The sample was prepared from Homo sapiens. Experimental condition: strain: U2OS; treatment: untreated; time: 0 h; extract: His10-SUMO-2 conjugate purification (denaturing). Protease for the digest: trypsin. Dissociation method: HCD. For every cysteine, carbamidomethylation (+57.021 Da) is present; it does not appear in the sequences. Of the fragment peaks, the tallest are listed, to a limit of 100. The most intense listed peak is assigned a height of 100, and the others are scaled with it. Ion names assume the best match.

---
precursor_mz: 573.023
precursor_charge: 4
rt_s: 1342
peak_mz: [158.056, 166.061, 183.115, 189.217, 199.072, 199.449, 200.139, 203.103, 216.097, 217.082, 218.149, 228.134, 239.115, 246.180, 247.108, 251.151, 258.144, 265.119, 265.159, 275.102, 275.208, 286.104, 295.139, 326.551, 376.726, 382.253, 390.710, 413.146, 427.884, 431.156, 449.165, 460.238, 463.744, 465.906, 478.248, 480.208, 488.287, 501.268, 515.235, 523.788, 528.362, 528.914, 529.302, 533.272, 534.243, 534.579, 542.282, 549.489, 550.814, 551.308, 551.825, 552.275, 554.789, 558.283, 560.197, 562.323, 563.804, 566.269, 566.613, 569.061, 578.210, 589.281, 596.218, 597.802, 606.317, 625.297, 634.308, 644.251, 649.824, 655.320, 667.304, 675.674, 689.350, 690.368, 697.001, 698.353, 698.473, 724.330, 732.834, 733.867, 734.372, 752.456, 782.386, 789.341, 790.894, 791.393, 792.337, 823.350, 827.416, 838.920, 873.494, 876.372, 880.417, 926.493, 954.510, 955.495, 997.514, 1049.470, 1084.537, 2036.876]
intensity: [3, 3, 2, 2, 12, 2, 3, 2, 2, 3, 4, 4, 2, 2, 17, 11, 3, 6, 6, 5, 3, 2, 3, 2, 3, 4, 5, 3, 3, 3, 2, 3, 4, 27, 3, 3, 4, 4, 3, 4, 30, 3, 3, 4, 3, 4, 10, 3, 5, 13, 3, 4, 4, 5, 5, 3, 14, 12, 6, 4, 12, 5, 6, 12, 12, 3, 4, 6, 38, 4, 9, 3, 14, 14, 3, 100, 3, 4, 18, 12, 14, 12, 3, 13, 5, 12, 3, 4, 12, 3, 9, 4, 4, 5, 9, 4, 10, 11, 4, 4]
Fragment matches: 275.208 (y2) | 528.362 (y4) | 752.456 (y6) | 376.726 (y6²⁺) | 954.510 (y8) | 542.282 (y9²⁺) | 606.317 (y10²⁺) | 649.824 (y11²⁺) | 698.353 (y12²⁺) | 465.906 (y12³⁺) | 733.867 (y13²⁺) | 790.894 (y14²⁺) | 596.218 (b5) | 823.350 (b7) | 533.272 (y9-H2O²⁺) | 597.802 (y10-NH3²⁺) | 689.350 (y12-H2O²⁺) | 782.386 (y14-NH3²⁺) | 838.920 (y15-NH3²⁺) | 275.102 (b2-H2O) | 449.165 (b4-H2O) | 578.210 (b5-H2O) | 876.372 (b8-H2O) | 265.119 (a2) | 199.072 (internal SE-H2O) | 200.139 (internal LN-CO) | 216.097 (internal SQ) | 217.082 (internal SE) | 228.134 (internal LN) | 644.251 (internal PSQESD) | 734.372 (y13²⁺+i)
Putative peptide: EYSSELNAPSQESDSHPRKK (0.99)
PTMs: none | Formula: C95H149N29O37 | Monoisotopic mass: 2288.0669 Da | Explained intensity: 51% | Bond coverage: 11 of 19 | Source protein: RNA-binding protein 25 (RBM25, P49756) | Residues: 217-236 | Observed mass: 2288.063 Da | Order not shown by the fragments: E1-E5, S13-D14, S15-H16, P17-R18